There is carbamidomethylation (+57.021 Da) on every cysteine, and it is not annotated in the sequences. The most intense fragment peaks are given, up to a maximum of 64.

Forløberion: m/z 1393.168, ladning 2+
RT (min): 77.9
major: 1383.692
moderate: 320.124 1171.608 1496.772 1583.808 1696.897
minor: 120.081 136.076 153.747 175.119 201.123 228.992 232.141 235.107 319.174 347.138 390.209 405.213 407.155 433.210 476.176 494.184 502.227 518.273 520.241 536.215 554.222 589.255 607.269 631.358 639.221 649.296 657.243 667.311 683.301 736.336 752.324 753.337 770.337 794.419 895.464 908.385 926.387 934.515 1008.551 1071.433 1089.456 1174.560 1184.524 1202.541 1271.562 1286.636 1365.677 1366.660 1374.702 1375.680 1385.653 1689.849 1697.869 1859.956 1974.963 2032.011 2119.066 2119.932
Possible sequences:
1) FGDISFSGDYISIPDYLTYIQASGR, 99%
Molecular formula: C128H185N29O41 | Theoretical neutral mass: 2784.3283 Da | Share of listed intensity explained: 83% | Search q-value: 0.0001
Explained peaks:
| m/z | ion |
|---|---|
| 175.119 | y1+ |
| 232.141 | y2+ |
| 319.174 | y3+ |
| 390.209 | y4+ |
| 518.273 | y5+ |
| 631.358 | y6+ |
| 794.419 | y7+ |
| 895.464 | y8+ |
| 1008.551 | y9+ |
| 1171.608 | y10+ |
| 1286.636 | y11+ |
| 1383.692 | y12+ |
| 1496.772 | y13+ |
| 1583.808 | y14+ |
| 1696.897 | y15+ |
| 1859.956 | y16+ |
| 1974.963 | y17+ |
| 2032.011 | y18+ |
| 2119.066 | y19+ |
| 320.124 | b3+ |
| 433.210 | b4+ |
| 520.241 | b5+ |
| 667.311 | b6+ |
| 926.387 | b9+ |
| 1089.456 | b10+ |
| 1202.541 | b11+ |
| 1365.677 | y12-H2O+ |
| 1366.660 | y12-NH3+ |
| 502.227 | b5-H2O+ |
| 649.296 | b6-H2O+ |
| 736.336 | b7-H2O+ |
| 908.385 | b9-H2O+ |
| 1071.433 | b10-H2O+ |
| 1184.524 | b11-H2O+ |
| 1271.562 | b12-H2O+ |
| 405.213 | a4+ |
| 201.123 | internal-IS |
| 235.107 | internal-SF |
| 407.155 | internal-FSGD |
| 120.081 | imm F |
| 136.076 | imm Y |

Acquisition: The protein sample was treated with trypsin for digestion. Mass spectrometer: Orbitrap Exploris 480. Fragmentation method: HCD.